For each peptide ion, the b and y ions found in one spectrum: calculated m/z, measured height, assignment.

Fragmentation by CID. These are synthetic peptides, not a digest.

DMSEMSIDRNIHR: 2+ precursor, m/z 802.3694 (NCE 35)
744.856 Th / 100 [y12++]
794.306 Th / 35 [b7+]
695.406 Th / 28 [y5+]
571.298 Th / 17 [y9++]
1429.620 Th / 17 [b12+]
539.305 Th / 11 [y4+]
679.336 Th / 6 [y11++]
715.314 Th / 5 [b12++]
1292.561 Th / 5 [b11+]
909.333 Th / 3 [b8+]
635.820 Th / 3 [y10++]
425.262 Th / 3 [y3+]
312.178 Th / 2 [y2+]
1065.434 Th / 2 [b9+]
681.222 Th / 2 [b6+]
463.149 Th / 2 [b4+]
1179.477 Th / 2 [b10+]
594.190 Th / 1 [b5+]
505.778 Th / 1 [y8++]
462.262 Th / 1 [y7++]
1010.549 Th / 1 [y8+]
334.107 Th / 1 [b3+]
247.075 Th / 1 [b2+]
923.517 Th / 1 [y7+]
590.242 Th / 1 [b10++]
533.221 Th / 1 [b9++]
810.433 Th / 1 [y6+]
1270.632 Th / 1 [y10+]
1357.664 Th / 1 [y11+]
1141.589 Th / 1 [y9+]

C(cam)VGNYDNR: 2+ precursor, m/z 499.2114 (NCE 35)
738.317 Th / 100 [y6+]
289.162 Th / 39 [y2+]
260.106 Th / 32 [b2+]
709.261 Th / 28 [b6+]
567.252 Th / 25 [y4+]
404.189 Th / 23 [y3+]
681.295 Th / 19 [y5+]
431.171 Th / 12 [b4+]
317.128 Th / 11 [b3+]
175.119 Th / 6 [y1+]
594.234 Th / 3 [b5+]
419.196 Th / 3 [y7++]
823.304 Th / 3 [b7+]
341.151 Th / 2 [y5++]
837.385 Th / 2 [y7+]
284.130 Th / 1 [y4++]

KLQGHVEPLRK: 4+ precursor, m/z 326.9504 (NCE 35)
257.179 Th / 100 [y4++]
392.900 Th / 73 [y10+++]
468.275 Th / 23 [y8++]
396.722 Th / 21 [b7++]
371.235 Th / 14 [y6++]
513.351 Th / 12 [y4+]
312.519 Th / 11 [y8+++]
303.214 Th / 6 [y2+]
247.825 Th / 6 [y6+++]
293.512 Th / 6 [y7+++]
147.113 Th / 5 [y1+]
355.205 Th / 5 [y9+++]
416.298 Th / 4 [y3+]
242.186 Th / 4 [b2+]
282.666 Th / 3 [b5++]
532.304 Th / 3 [y9++]
439.764 Th / 3 [y7++]
297.168 Th / 2 [b8+++]
445.248 Th / 1 [b8++]
642.393 Th / 1 [y5+]
214.803 Th / 1 [y5+++]
564.325 Th / 1 [b5+]
427.266 Th / 1 [b4+]
264.817 Th / 1 [b7+++]
332.200 Th / 1 [b6++]
334.863 Th / 1 [b9+++]
501.790 Th / 1 [b9++]
370.245 Th / 1 [b3+]
214.137 Th / 1 [b4++]
221.803 Th / 1 [b6+++]
152.111 Th / 1 [y2++]
185.626 Th / 1 [b3++]
741.462 Th / 1 [y6+]
663.394 Th / 1 [b6+]
139.438 Th / 1 [y3+++]
792.436 Th / 1 [b7+]
188.780 Th / 1 [b5+++]

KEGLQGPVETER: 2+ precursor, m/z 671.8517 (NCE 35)
787.394 Th / 100 [y7+]
1085.559 Th / 50 [y10+]
915.453 Th / 42 [y8+]
1214.601 Th / 34 [y11+]
730.373 Th / 31 [y6+]
1168.584 Th / 20 [b11+]
405.209 Th / 16 [y3+]
405.229 Th / 16 [b8++]
534.252 Th / 16 [y4+]
938.494 Th / 13 [b9+]
556.309 Th / 13 [b5+]
543.283 Th / 11 [y10++]
428.250 Th / 10 [b4+]
613.330 Th / 9 [b6+]
607.804 Th / 8 [y11++]
258.145 Th / 8 [b2+]
809.452 Th / 7 [b8+]
1028.537 Th / 6 [y9+]
304.162 Th / 4 [y2+]
1039.542 Th / 3 [b10+]
633.320 Th / 2 [y5+]
458.230 Th / 2 [y8++]
315.166 Th / 2 [b3+]
584.796 Th / 2 [b11++]
394.201 Th / 1 [y7++]
307.169 Th / 1 [b6++]